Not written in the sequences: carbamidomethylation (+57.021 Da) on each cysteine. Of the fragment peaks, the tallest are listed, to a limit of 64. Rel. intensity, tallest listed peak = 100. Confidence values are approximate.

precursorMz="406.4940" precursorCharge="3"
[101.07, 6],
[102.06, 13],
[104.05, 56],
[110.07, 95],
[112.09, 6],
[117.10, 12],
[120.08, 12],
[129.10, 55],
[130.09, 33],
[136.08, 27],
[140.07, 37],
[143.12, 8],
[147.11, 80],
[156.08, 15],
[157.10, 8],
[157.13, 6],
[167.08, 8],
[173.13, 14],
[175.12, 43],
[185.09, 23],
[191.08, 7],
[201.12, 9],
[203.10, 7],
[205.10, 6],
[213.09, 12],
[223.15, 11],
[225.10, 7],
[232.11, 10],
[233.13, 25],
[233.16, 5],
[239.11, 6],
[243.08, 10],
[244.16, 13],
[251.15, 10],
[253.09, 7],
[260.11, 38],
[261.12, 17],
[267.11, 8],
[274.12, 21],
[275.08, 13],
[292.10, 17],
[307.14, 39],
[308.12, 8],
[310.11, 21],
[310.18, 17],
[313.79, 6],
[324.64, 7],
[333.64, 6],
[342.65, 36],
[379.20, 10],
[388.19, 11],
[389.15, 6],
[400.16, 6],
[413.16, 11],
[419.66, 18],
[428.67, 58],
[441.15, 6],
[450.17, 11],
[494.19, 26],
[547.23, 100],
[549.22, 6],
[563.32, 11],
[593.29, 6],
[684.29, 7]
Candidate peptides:
#1 ETMGDHPCDR [99%]
PTMs: only the fixed ones | Calculated mass: 1216.4601 Da | Cleavages seen: 7 of 9 | Precursor neutral mass: 1216.460 Da | Order not fixed by the main ion series: E1-T2, C8-D9
Fragment annotation:
175.12	y1
450.17	y3
547.23	y4
274.12	y4^2
684.29	y5
342.65	y5^2
400.16	y6^2
428.67	y7^2
494.19	y8^2
333.64	y5-18^2
419.66	y7-18^2
213.09	b2-18
102.06	a1
203.10	a2
225.10	internal-DH-28
253.09	internal-DH
310.11	internal-GDH
441.15	internal-MGDH
104.05	M immonium
110.07	H immonium
112.09	R-17 immonium

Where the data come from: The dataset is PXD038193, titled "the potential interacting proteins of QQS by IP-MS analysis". Derived from Arabidopsis thaliana. Conditions of this sample: material: anthers; time: flower stage 12-15; genotype: QQS overexpression (35S:QQS-Flag); extract: anti-FLAG immunoprecipitation. Digestion of the proteins employed trypsin. Spectra were acquired by HCD fragmentation; the instrument was LTQ.